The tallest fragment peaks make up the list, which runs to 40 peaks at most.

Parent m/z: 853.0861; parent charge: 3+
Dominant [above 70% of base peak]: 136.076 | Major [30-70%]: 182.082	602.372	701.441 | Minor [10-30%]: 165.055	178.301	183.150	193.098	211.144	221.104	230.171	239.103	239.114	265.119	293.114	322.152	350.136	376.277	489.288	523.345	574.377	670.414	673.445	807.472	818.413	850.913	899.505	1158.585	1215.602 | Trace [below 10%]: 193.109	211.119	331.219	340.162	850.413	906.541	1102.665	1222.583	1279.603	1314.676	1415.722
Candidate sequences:
1) [TMT6plex]-TTGIVM[Oxidation]DSGDGVTHTVPIYEGY	90%
PTMs: a TMT 6/10/11-plex tag on the N-terminus and oxidation on M6
Explained intensity: 76%
Backbone bonds with an ion: 8 of 21
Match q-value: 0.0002
Measured neutral mass: 2556.236 Da
Cleavage: one end was not made by the enzyme
Order not shown by the fragments: T2-G3, M6-D10, V12-E20
Interpreted peaks:
mz,ion
136.076,Y immonium
182.082,y(1)
183.150,int PI-CO
211.119,int TH-CO
211.144,int PI
221.104,int TH-H2O
230.171,whole tag
239.103,y(2)
239.114,int TH
265.119,int YE-CO
293.114,int YE
322.152,int THT-H2O
331.219,b(1)
340.162,int THT
350.136,y(3)-H2O
489.288,b(3)
574.377,a(4)
602.372,b(4)
673.445,a(5)
701.441,b(5)
850.413,b(15)-H2O 2+
899.505,b(7)-CH4SO
1158.585,b(10)-CH4SO
1215.602,b(11)-CH4SO
1222.583,b(10)
1279.603,b(11)
1314.676,b(12)-CH4SO
1415.722,b(13)-CH4SO

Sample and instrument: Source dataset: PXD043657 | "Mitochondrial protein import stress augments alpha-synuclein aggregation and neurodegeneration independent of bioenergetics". The analysed material came from Mus musculus. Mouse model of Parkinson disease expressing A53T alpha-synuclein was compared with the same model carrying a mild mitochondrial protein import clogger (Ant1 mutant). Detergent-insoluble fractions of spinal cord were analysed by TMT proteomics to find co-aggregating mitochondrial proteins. Sample details: material: spinal cord, Triton X-100 insoluble fraction; extract: 0.5% Triton X-100 insoluble fraction. Protease used: trypsin. Measurements were performed with Orbitrap Fusion Lumos as the instrument.